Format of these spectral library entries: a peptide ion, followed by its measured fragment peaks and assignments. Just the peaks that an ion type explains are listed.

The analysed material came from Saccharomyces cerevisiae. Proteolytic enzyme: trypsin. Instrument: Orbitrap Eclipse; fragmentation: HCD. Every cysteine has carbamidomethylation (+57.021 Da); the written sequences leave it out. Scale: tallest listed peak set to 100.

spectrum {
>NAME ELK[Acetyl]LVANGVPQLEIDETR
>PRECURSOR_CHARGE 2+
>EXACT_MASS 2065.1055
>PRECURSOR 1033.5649
171.113 -> 3.9 internal VA
175.119 -> 10.2 y1
243.108 -> 2.7 internal ANG
256.202 -> 4.9 internal LK[Acetyl]-CO
276.168 -> 6.4 y2
284.198 -> 10.0 internal LK[Acetyl]
383.266 -> 8.8 internal K[Acetyl]LV
395.230 -> 49.1 b3-H2O
397.283 -> 2.7 internal LK[Acetyl]L
405.211 -> 8.6 y3
413.240 -> 39.5 b3
508.314 -> 10.2 b4-H2O
520.237 -> 5.1 y4
526.324 -> 10.9 b4
550.785 -> 4.1 y9++
607.381 -> 3.6 b5-H2O
625.391 -> 5.7 b5
633.322 -> 5.2 y5
762.365 -> 4.5 y6
849.484 -> 3.5 b8-H2O
850.467 -> 3.2 b8-NH3
867.488 -> 4.3 b8
875.447 -> 4.0 y7
903.494 -> 4.8 y16-H2O++
1083.530 -> 2.8 y9-NH3
1100.559 -> 100.0 y9
1199.623 -> 7.3 y10
1256.651 -> 21.8 y11
1370.693 -> 25.2 y12
1424.698 -> 6.9 y13-NH3
1441.731 -> 53.1 y13
1523.779 -> 4.2 y14-NH3
1540.798 -> 27.0 y14
1636.855 -> 3.1 y15-NH3
1653.878 -> 11.4 y15
1654.884 -> 12.7 y15 M+1
}
Posterior probability: 99%

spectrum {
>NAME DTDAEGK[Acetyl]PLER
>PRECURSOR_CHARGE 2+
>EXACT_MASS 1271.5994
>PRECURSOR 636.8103
126.092 -> 22.5 imm(K(ac)-NH3)
158.093 -> 4.6 y1-NH3
159.077 -> 5.0 internal DA-CO
175.120 -> 26.7 y1
187.072 -> 7.5 internal DA
189.087 -> 23.3 a2
199.072 -> 22.5 b2-H2O
217.083 -> 16.8 b2
228.135 -> 3.9 internal GK[Acetyl]
304.163 -> 6.2 y2
314.099 -> 25.3 b3-H2O
316.115 -> 8.3 internal DAE
332.110 -> 30.4 b3
357.179 -> 5.3 internal EGK[Acetyl]
385.139 -> 5.1 b4-H2O
403.148 -> 12.3 b4
497.274 -> 3.7 y4-NH3
514.300 -> 81.8 y4
532.190 -> 4.5 b5
741.427 -> 100.0 y6
852.457 -> 7.9 y7-H2O
870.469 -> 59.6 y7
941.505 -> 33.1 y8
1056.532 -> 35.8 y9
}
Posterior probability: 99%